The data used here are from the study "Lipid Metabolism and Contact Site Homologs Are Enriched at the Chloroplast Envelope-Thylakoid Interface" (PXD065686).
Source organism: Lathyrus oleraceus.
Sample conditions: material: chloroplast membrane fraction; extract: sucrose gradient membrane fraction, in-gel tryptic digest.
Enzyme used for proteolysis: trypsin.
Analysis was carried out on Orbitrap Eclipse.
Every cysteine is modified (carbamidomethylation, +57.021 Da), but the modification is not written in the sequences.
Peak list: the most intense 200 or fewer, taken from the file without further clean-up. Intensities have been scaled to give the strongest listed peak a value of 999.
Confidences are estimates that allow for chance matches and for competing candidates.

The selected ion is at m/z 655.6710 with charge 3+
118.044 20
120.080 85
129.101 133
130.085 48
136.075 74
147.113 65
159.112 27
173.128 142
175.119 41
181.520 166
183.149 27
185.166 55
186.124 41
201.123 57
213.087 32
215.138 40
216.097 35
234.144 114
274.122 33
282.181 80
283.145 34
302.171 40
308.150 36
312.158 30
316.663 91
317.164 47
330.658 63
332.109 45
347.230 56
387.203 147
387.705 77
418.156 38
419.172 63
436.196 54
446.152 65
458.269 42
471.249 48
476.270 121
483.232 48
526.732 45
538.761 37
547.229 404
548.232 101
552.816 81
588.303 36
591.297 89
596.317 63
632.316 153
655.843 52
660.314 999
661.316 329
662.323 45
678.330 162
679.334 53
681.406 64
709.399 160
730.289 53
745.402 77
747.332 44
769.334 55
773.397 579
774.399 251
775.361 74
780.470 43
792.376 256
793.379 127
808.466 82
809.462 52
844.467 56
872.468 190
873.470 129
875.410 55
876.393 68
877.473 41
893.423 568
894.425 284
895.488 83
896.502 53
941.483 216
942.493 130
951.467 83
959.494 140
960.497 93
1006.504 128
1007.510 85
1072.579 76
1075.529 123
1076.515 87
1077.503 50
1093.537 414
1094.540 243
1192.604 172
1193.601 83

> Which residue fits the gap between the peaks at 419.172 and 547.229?
Spacing 128.057 -> glutamine (Q), residue mass 128.059.

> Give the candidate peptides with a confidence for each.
{"RM[+15.9949]DQILVSLTNSDELSK": "99%"}

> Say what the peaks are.
129.101 (y1-H2O), 130.085 (y1-NH3), 147.113 (y1), 173.128 (internal-SL-CO), 201.123 (internal-SL), 215.138 (internal-LT), 216.097 (internal-TN), 234.144 (y2), 274.122 (b4++), 302.171 (internal-SLT), 330.658 (b5++), 332.109 (internal-SDE), 347.230 (y3), 387.203 (b6++), 387.705 (b6++ iso1), 418.156 (internal-TNSD), 419.172 (b3), 446.152 (internal-NSDE), 471.249 (b8-H2O++), 476.270 (y4), 483.232 (b4-CH4SO), 538.761 (y10-NH3++), 547.229 (b4), 548.232 (b4 iso1), 591.297 (y5), 596.317 (b5-CH4SO), 632.316 (a5), 660.314 (b5), 661.316 (b5 iso1), 662.323 (b5 iso2), 678.330 (y6), 679.334 (y6 iso1), 709.399 (b6-CH4SO), 745.402 (a6), 773.397 (b6), 774.399 (b6 iso1), 792.376 (y7), 793.379 (y7 iso1), 808.466 (b7-CH4SO), 809.462 (b7-CH4SO iso1), 844.467 (a7), 872.468 (b7), 873.470 (b7 iso1), 875.410 (y8-H2O), 876.393 (y8-NH3), 893.423 (y8), 894.425 (y8 iso1), 941.483 (b8-H2O), 942.493 (b8-H2O iso1), 959.494 (b8), 960.497 (b8 iso1), 1006.504 (y9), 1007.510 (y9 iso1), 1072.579 (b9), 1075.529 (y10-H2O), 1076.515 (y10-NH3), 1093.537 (y10), 1094.540 (y10 iso1), 1192.604 (y11), 1193.601 (y11 iso1)

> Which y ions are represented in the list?
y1, y2, y3, y4, y5, y6, y7, y8, y9, y10 and y11.

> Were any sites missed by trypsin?
1, namely after R1.

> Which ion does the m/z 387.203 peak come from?
m/z 387.203 represents b6++, namely the first 6 residues (RMDQIL), charge 2+.